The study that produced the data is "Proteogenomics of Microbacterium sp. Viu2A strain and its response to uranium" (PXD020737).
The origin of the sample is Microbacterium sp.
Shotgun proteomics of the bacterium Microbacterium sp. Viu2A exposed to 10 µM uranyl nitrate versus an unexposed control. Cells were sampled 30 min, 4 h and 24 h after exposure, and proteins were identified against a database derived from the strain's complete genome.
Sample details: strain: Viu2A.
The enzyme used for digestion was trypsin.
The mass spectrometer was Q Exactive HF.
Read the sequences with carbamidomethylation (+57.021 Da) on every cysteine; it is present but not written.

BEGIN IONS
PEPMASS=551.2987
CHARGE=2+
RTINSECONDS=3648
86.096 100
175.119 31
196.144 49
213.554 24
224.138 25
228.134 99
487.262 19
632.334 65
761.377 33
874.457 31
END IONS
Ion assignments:
86.096: imm(L/I)
175.119: y1
228.134: b2
632.334: y6
761.377: y7
874.457: y8
Candidate: LNLETGLADR
Confidence: very likely, 90%
Modified residues: none
Monoisotopic mass: 1100.5826 Da
Backbone bonds with an ion: 4 of 9
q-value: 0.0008
Neutral mass: 1100.583 Da
Stretches of unproven order: L1-N2, T5-D9